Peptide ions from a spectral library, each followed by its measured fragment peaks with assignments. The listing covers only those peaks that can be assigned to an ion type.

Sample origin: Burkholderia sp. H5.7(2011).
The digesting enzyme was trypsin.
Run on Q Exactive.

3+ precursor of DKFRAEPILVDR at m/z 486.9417
m/z=120.081; I=18; id=imm(F) | m/z=158.093; I=6; id=y1-17 |
m/z=175.119; I=57; id=y1 | m/z=183.150; I=18; id=int PI-28 |
m/z=211.144; I=7; id=int PI | m/z=226.119; I=9; id=b2-18 |
m/z=273.120; I=9; id=y2-17 | m/z=290.146; I=11; id=y2 |
m/z=356.727; I=8; id=y6^2 | m/z=374.194; I=12; id=b6^2 |
m/z=389.215; I=41; id=y3 | m/z=422.720; I=42; id=b7^2 |
m/z=479.263; I=10; id=b8^2 | m/z=502.299; I=100; id=y4 |
m/z=504.255; I=12; id=int FRAE | m/z=601.305; I=9; id=b5-17 |
m/z=608.347; I=58; id=y10^2 | m/z=712.438; I=30; id=y6 |
m/z=719.381; I=10; id=a6 | m/z=747.381; I=34; id=b6 |
m/z=844.430; I=7; id=b7 | m/z=929.518; I=8; id=a8 |
m/z=957.508; I=11; id=b8
Chance of being right: 99%

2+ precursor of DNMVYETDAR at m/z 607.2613
m/z=84.045; I=5; id=imm(E-18) | m/z=88.040; I=6; id=a1 |
m/z=104.053; I=14; id=imm(M) | m/z=136.075; I=4; id=imm(Y) |
m/z=175.119; I=19; id=y1 | m/z=202.083; I=6; id=a2 |
m/z=212.066; I=5; id=b2-18 | m/z=230.076; I=100; id=b2 |
m/z=246.155; I=43; id=y2 | m/z=333.120; I=5; id=a3 |
m/z=344.090; I=7; id=b3-17 | m/z=361.116; I=25; id=b3 |
m/z=462.226; I=5; id=y4 | m/z=591.269; I=6; id=y5 |
m/z=754.334; I=54; id=y6 | m/z=853.399; I=15; id=y7
Chance of being right: 99%

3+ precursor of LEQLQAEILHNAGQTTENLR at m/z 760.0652
m/z=175.119; I=17; id=y1 | m/z=214.155; I=21; id=int QL-28 |
m/z=215.139; I=95; id=a2 | m/z=225.122; I=11; id=b2-18 |
m/z=240.097; I=16; id=int EQ-18 | m/z=242.149; I=29; id=int QL |
m/z=243.133; I=77; id=b2 | m/z=251.150; I=12; id=int LH |
m/z=258.108; I=18; id=int EQ | m/z=314.171; I=11; id=int AEI |
m/z=329.144; I=15; id=int QAE | m/z=353.181; I=40; id=b3-18 |
m/z=370.209; I=11; id=int QLQ | m/z=371.192; I=100; id=b3 |
m/z=402.244; I=18; id=y3 | m/z=442.230; I=24; id=int LQAE |
m/z=484.276; I=19; id=b4 | m/z=531.286; I=11; id=y4 |
m/z=612.287; I=12; id=y11-17^2 | m/z=620.804; I=55; id=y11^2 |
m/z=632.335; I=23; id=y5 | m/z=677.346; I=22; id=y12^2 |
m/z=683.366; I=9; id=b6 | m/z=733.383; I=44; id=y6 |
m/z=789.401; I=19; id=y14-18^2 | m/z=798.409; I=28; id=y14^2 |
m/z=825.416; I=12; id=y15-17^2 | m/z=833.927; I=72; id=y15^2 |
m/z=861.439; I=14; id=y7 | m/z=888.952; I=34; id=y16-18^2 |
m/z=889.449; I=76; id=y16-17^2 | m/z=897.957; I=44; id=y16^2 |
m/z=918.463; I=67; id=y8 | m/z=945.982; I=10; id=y17-17^2 |
m/z=954.501; I=64; id=y17^2 | m/z=989.499; I=56; id=y9 |
m/z=1009.520; I=12; id=y18-18^2 | m/z=1010.017; I=49; id=y18-17^2 |
m/z=1018.525; I=28; id=y18^2 | m/z=1083.043; I=10; id=y19^2 |
m/z=1086.510; I=10; id=y10-17 | m/z=1103.544; I=95; id=y10 |
m/z=1223.568; I=8; id=y11-17 | m/z=1240.602; I=72; id=y11 |
m/z=1353.683; I=35; id=y12
Chance of being right: 99%

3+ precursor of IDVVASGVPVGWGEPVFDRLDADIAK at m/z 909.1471
m/z=200.138; I=4; id=y2-18 | m/z=201.122; I=4; id=a2 |
m/z=218.149; I=6; id=y2 | m/z=229.117; I=15; id=b2 |
m/z=314.170; I=11; id=int DVV | m/z=315.166; I=5; id=int VASG |
m/z=328.186; I=24; id=b3 | m/z=331.234; I=5; id=y3 |
m/z=385.207; I=10; id=int DVVA | m/z=498.288; I=4; id=b5 |
m/z=517.298; I=4; id=y5 | m/z=642.341; I=6; id=b7 |
m/z=671.347; I=4; id=y12-18^2 | m/z=680.371; I=4; id=y12^2 |
m/z=894.942; I=16; id=y16^2 | m/z=901.502; I=5; id=y8 |
m/z=944.479; I=5; id=y17^2 | m/z=993.008; I=100; id=y18^2 |
m/z=1071.042; I=6; id=y20^2 | m/z=1071.545; I=12; id=y20^2 M+1 |
m/z=1114.556; I=13; id=y21^2 | m/z=1150.071; I=16; id=y22^2 |
m/z=1199.599; I=6; id=y23^2 | m/z=1359.706; I=18; id=y12 |
m/z=1545.775; I=7; id=y14 | m/z=1984.982; I=4; id=y18
Chance of being right: 99%

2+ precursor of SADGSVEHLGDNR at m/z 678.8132
m/z=110.071; I=7; id=imm(H) | m/z=131.082; I=33; id=a2 |
m/z=159.077; I=20; id=b2 | m/z=175.119; I=16; id=y1 |
m/z=242.078; I=6; id=int DGS-18 | m/z=251.150; I=2; id=int HL |
m/z=260.088; I=3; id=int DGS | m/z=267.108; I=3; id=int EH |
m/z=272.136; I=10; id=y2-17 | m/z=274.103; I=7; id=b3 |
m/z=289.162; I=100; id=y2 | m/z=331.124; I=3; id=b4 |
m/z=356.180; I=8; id=y6^2 | m/z=400.146; I=8; id=b5-18 |
m/z=404.190; I=3; id=y3 | m/z=411.698; I=6; id=y7-18^2 |
m/z=418.157; I=7; id=b5 | m/z=420.701; I=6; id=y7^2 |
m/z=423.199; I=6; id=int HLGD | m/z=461.211; I=43; id=y4 |
m/z=470.235; I=6; id=y8^2 | m/z=499.216; I=3; id=b6-18 |
m/z=513.753; I=8; id=y9^2 | m/z=533.255; I=8; id=y10-18^2 |
m/z=542.262; I=37; id=y10^2 | m/z=574.295; I=36; id=y5 |
m/z=590.771; I=8; id=y11-18^2 | m/z=591.265; I=3; id=y11-17^2 |
m/z=599.777; I=41; id=y11^2 | m/z=635.295; I=8; id=y12^2 |
m/z=669.804; I=15; id=precursor-18^2 | m/z=711.353; I=53; id=y6 |
m/z=755.328; I=7; id=a8 | m/z=783.327; I=14; id=b8 |
m/z=822.382; I=3; id=y7-18 | m/z=840.396; I=49; id=y7 |
m/z=868.411; I=3; id=a9 | m/z=878.397; I=2; id=b9-18 |
m/z=896.414; I=11; id=b9 | m/z=939.466; I=20; id=y8 |
m/z=1026.504; I=12; id=y9 | m/z=1050.457; I=3; id=b11-18 |
m/z=1068.461; I=21; id=b11 | m/z=1083.518; I=12; id=y10 |
m/z=1198.542; I=18; id=y11
Chance of being right: 99%